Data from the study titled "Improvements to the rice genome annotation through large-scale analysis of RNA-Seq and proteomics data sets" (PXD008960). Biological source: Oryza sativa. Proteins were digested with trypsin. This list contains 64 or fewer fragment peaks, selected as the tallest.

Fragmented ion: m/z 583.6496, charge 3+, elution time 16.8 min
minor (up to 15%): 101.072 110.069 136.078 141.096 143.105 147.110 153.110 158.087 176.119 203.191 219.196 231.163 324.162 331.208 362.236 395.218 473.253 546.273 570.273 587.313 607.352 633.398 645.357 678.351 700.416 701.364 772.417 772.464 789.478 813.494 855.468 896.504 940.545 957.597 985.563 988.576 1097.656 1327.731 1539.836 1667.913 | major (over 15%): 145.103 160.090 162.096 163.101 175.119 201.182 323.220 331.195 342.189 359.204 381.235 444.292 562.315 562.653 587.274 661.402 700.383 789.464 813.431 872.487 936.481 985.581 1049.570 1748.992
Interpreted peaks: 175.119: y_1, 359.204: y_3, 473.253: y_4, 700.383: y_6, 231.163: b_1^2, 661.402: b_3, 331.195: b_3^2, 789.464: b_4, 936.481: b_5, 1049.570: b_6, 570.273: y_5-17, 896.504: y_8-64, 772.417: b_4-17, 985.581: b_6-64, 633.398: a_3, 101.072: imm Q
Best match: [iTRAQ8plex]-RAEQM[Oxidation]LINNPSR, 0.99
Formula: C65[13C]7H125N24[15N]O23S
Precursor error: -2.1 ppm
Matched intensity: 25%
Protein: Aspartate aminotransferase, cytoplasmic (Os01g0760600, P37833)
Position in protein: 56-67
Species: Oryza sativa
Order taken from the database: A2-E3, I7-N8, P10-S11